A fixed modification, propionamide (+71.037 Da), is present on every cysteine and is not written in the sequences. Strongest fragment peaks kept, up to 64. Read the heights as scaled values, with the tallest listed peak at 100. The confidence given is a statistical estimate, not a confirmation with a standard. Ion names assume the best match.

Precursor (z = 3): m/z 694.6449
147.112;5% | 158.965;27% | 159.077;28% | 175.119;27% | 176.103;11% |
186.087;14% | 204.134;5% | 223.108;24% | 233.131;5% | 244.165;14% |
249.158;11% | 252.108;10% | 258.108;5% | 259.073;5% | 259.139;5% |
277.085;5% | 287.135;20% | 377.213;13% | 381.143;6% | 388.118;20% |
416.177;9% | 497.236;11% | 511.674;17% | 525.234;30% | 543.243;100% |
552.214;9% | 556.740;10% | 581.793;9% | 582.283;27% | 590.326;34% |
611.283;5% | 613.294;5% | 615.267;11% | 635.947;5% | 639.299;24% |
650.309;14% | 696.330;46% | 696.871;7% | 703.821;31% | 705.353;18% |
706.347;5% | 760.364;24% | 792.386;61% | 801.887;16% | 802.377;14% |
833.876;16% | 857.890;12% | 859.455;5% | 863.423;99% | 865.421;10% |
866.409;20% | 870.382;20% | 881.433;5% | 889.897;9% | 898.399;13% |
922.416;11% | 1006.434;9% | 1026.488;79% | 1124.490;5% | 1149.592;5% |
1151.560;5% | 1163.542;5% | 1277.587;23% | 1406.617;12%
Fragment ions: {"y8": 863.423, "y9": 1026.488, "y7": 792.386, "y5": 590.326, "y13 2+": 703.821, "b2": 159.077, "y1": 175.119, "y10 2+": 582.283, "y12 2+": 639.299, "y14 2+": 760.364, "y12": 1277.587, "b3": 287.135, "y6": 705.353, "y15 2+": 833.876, "int GQ": 186.087, "y16 2+": 898.399, "y3": 377.213, "y13": 1406.617, "int GGH": 252.108, "y16-NH3 2+": 889.897, "b4": 416.177, "int EM[+15.9949]": 277.085, "int QE": 258.108, "a3": 259.139, "int EM[+15.9949]-H2O": 259.073, "y10": 1163.542}
Suggested sequence: TGQEM[+15.9949]IEGGHYASDNVTTR (very strong, 99%)
Modified residues: oxidation on M5
Molecular formula: C84H132N26O34S
Error: +0.4 ppm
Share of listed intensity explained: 53%
Bonds covered: 14 of 18
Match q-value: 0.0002
From protein: Spectrin alpha chain, erythrocytic 1 (SPTA1, P02549)
Protein positions: 643-661

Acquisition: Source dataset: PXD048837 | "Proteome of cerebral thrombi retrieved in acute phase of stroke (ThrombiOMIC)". Sampled organism(s): Homo sapiens. Sample conditions: material: cerebral thrombus; clinical group: acute ischemic stroke with large vessel occlusion; treatment: mechanical thrombectomy; extract: gel portion 130-40 kDa, in-gel tryptic digest. Protease: trypsin. Acquired on Q Exactive with HCD.